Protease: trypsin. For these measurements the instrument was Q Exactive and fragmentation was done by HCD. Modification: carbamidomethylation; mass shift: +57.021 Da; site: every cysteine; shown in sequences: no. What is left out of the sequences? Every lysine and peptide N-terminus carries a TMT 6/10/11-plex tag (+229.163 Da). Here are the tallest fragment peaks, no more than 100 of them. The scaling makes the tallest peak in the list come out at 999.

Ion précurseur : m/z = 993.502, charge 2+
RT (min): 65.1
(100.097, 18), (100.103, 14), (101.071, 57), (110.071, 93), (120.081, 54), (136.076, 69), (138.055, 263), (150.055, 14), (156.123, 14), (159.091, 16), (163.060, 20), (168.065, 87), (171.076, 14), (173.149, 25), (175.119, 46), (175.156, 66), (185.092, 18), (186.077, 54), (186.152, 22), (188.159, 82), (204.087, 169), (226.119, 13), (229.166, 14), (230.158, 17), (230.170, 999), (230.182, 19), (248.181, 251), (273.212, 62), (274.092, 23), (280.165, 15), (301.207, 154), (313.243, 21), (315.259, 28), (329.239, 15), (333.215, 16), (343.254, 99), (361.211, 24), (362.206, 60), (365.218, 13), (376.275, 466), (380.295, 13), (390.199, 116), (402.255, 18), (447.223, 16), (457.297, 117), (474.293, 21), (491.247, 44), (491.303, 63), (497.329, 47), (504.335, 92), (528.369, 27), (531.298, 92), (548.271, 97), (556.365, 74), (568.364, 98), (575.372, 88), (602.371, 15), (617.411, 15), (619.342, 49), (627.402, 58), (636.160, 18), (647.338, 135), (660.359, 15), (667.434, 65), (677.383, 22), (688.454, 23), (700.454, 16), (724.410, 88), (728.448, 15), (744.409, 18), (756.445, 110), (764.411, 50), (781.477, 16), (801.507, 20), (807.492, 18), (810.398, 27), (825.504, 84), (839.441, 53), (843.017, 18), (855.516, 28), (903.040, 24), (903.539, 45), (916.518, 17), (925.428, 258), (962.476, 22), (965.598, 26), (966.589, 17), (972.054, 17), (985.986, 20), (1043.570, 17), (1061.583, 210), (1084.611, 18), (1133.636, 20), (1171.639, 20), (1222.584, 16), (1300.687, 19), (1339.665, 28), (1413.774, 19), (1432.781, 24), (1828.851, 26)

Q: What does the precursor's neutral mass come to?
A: 1984.989 Da, found by subtracting 1.00728 from the m/z and multiplying the difference by 2.

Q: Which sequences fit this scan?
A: CTGVYDPSLSWDK (near certain, 99%)

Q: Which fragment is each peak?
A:
imm Y: 136.076
imm W: 159.091
tag ion: 230.170
a_1: 362.206
y_1: 376.275
b_1: 390.199
b_2: 491.247
y_2: 491.303
y_7(2+): 531.298
b_3: 548.271
a_4: 619.342
b_4: 647.338
y_3-17: 660.359
y_3: 677.383
y_4: 764.411
b_5: 810.398
b_6: 925.428
y_7-18: 1043.570
y_7: 1061.583
b_9: 1222.584
y_9: 1339.665

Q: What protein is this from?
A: Gamma-interferon-inducible lysosomal thiol reductase (ifi30a, A0A669BKN1), residues 158 to 170 (other genes whose proteins hold it: 1).

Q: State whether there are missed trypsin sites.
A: No site was missed.